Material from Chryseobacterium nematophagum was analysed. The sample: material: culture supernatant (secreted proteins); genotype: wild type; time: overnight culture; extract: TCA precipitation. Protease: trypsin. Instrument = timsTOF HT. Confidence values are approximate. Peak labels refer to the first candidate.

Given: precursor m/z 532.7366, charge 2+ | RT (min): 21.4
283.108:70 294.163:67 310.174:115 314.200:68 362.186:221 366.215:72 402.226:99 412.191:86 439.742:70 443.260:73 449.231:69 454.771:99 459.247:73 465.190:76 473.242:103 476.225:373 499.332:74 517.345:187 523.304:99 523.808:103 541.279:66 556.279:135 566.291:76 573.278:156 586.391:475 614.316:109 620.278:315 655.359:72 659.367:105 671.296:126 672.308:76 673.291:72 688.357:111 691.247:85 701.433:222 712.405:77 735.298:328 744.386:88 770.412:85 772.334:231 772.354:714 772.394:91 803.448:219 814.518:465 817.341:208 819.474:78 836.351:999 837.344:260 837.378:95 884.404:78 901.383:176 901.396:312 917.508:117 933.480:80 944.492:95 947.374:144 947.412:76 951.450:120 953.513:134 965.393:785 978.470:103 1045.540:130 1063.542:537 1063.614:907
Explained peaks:
310.174  y2
473.242  y3
620.278  y4
735.298  y5
836.351  y6
965.393  y7
556.279  y4-CH4SO
772.354  y6-CH4SO
901.396  y7-CH4SO
947.374  y7-H2O
Best match: VETDM[Oxidation]YYK [very strong, 99%]
Modifications: oxidation on M5
Theoretical neutral mass: 1063.4532 Da
Precursor error: +5.1 ppm
Cleavages seen: 6 of 7
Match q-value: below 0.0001
Observed mass: 1063.459 Da